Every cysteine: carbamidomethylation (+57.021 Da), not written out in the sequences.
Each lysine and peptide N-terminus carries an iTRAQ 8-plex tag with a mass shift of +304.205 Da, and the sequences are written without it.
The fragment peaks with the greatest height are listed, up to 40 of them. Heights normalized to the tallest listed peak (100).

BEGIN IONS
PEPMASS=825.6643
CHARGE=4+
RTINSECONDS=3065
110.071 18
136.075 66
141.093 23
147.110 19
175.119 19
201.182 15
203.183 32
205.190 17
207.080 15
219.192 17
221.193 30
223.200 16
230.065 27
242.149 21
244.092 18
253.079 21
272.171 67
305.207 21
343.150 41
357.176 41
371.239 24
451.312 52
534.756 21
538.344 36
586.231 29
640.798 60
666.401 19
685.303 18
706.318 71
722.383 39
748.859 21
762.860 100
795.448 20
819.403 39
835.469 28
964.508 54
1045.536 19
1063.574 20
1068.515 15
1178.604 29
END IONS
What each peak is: 110.071 Imm-H, 136.075 Imm-Y, 305.207 tag ion, 451.312 y_1, 534.756 b_7 2+, 538.344 y_2, 640.798 b_9 2+, 666.401 y_3, 795.448 y_4, 1045.536 y_6, 1068.515 b_7
Leading candidate: GPGHWNDPDM[Oxidation]LIIGNFGLSYEQSK [good, 85%]
Mass error: -7.9 ppm
Explained intensity: 28%
Species: Penaeus vannamei
Precursor neutral mass: 3298.628 Da
Peptide ends: one end was not made by the enzyme
Order not shown by the fragments: G1-D7, P8-D9, M10-L18, S19-Y20

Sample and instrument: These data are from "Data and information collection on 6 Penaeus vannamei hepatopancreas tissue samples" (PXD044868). The sample derives from Penaeus vannamei. Digest: trypsin. Spectra from Q Exactive HF.